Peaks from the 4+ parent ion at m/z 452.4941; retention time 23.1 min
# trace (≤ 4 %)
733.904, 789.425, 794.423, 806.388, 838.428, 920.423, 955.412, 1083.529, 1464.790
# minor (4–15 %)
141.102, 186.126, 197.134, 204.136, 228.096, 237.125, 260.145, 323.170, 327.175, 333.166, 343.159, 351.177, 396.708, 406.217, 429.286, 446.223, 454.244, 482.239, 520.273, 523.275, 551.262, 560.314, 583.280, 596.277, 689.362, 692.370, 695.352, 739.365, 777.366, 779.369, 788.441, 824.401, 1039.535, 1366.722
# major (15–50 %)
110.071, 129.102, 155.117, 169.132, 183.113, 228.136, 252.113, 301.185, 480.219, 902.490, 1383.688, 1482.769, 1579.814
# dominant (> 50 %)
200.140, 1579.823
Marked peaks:
mz,ion
204.136,y2 +GK
301.185,y3 +P
429.286,y4 +K
560.314,y5 +M
689.362,y6 +E
788.441,y7 +V
902.490,y8 +N
1039.535,y9 +H
520.273,y9²⁺
1383.688,y13
1482.769,y14 +V
1579.823,y15 +P
228.136,b2 +NI
129.102,y1-H2O
1464.790,y14-H2O
200.140,a2
260.145,int. MK
343.159,int. NVE
351.177,int. VHN
480.219,int. HNVE
110.071,immonium H
Candidates, best first:
1. NIPVGSTVHNVEMKPGK | 0.99
PTMs: none
Explained intensity: 59%
From protein: Large ribosomal subunit protein uL2 (rplB, P60424)
Location: 134-150
Protein's organism: Escherichia coli
Precursor neutral mass: 1805.947 Da
Order taken from the database: N1-I2, G5-V8, G16-K17

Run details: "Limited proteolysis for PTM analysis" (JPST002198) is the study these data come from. Purified protein subjected to limited proteolysis with trypsin; peptides analysed by LC-MS/MS on a TripleTOF 5600. Protein digestion was performed with trypsin. Recorded on TripleTOF 5600.